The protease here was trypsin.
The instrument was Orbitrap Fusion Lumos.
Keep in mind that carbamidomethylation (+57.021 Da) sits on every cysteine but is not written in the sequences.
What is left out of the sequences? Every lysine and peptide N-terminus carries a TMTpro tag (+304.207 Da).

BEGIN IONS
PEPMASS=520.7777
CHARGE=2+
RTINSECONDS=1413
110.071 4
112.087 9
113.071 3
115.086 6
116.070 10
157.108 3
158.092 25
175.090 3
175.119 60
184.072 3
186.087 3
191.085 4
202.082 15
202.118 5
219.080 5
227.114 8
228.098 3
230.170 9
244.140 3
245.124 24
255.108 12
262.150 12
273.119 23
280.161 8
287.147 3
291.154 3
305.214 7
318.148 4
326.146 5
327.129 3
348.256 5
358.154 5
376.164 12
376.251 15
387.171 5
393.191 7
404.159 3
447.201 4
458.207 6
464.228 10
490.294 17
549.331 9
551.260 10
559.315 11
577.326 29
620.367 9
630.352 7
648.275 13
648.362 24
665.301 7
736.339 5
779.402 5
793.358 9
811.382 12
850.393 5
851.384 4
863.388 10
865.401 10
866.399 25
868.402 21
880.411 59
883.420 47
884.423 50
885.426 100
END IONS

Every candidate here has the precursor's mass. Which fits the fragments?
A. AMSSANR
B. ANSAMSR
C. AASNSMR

ANSAMSR, choice B. Matched b and y ions stand at 3 for A, 11 for B and 5 for C.

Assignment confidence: 99%
Interpreted peaks: 112.09 -> R-NH3 immonium; 157.11 -> y(1)-H2O+; 158.09 -> y(1)-NH3+; 175.12 -> y(1)+; 244.14 -> y(2)-H2O+; 245.12 -> y(2)-NH3+; 255.11 -> int(NSA-H2O); 262.15 -> y(2)+; 273.12 -> int(NSA); 305.21 -> intact tag; 348.26 -> a(1)+; 376.16 -> y(3)-NH3+; 376.25 -> b(1)+; 393.19 -> y(3)+; 404.16 -> int(NSAM); 447.20 -> y(4)-NH3+; 464.23 -> y(4)+; 490.29 -> b(2)+; 549.33 -> a(3)+; 551.26 -> y(5)+; 559.32 -> b(3)-H2O+; 577.33 -> b(3)+; 620.37 -> a(4)+; 630.35 -> b(4)-H2O+; 648.28 -> y(6)-NH3+; 648.36 -> b(4)+; 665.30 -> y(6)+; 779.40 -> b(5)+